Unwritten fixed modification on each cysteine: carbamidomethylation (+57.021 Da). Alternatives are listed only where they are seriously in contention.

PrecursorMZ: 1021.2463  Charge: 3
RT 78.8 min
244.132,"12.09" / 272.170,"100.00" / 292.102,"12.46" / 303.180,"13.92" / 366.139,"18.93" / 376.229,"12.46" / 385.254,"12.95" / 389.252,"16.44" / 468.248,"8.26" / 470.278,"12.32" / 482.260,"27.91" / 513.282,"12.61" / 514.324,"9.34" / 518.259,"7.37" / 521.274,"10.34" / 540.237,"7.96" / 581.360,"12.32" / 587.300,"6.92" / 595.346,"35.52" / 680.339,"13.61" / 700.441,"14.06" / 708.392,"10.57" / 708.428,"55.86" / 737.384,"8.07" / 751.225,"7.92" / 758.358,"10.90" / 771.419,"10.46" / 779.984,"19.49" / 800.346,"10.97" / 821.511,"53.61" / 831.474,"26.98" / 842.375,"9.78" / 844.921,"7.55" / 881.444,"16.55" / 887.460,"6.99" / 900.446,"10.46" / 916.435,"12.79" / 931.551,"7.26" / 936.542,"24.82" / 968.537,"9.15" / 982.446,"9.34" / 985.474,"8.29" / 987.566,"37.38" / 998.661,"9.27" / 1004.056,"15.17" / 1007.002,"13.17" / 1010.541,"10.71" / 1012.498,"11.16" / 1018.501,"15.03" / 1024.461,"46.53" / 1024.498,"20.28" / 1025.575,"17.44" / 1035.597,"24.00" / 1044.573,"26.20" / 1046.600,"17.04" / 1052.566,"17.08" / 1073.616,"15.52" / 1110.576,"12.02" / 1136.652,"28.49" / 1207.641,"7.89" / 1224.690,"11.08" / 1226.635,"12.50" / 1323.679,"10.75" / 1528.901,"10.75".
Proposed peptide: [+26.0157]-VQDLLLLDVTPLSLGLETAGGVMTTLIPR [40%]
Ions assigned: 272.170 -> y(2) | 385.254 -> y(3) | 482.260 -> b(4) | 595.346 -> b(5) | 700.441 -> y(6) | 708.428 -> b(6) | 821.511 -> b(7) | 831.474 -> y(7) | 936.542 -> b(8) | 987.566 -> y(9) | 1035.597 -> b(9) | 1044.573 -> y(10) | 1136.652 -> b(10) | 1528.901 -> b(14)-H2O

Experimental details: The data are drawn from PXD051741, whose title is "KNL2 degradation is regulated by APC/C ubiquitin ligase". Sample species: Arabidopsis thaliana. Experimental condition: extract: IgG bead affinity purification, in-gel tryptic digest. Peptides were produced with trypsin as the protease. Recorded on maXis.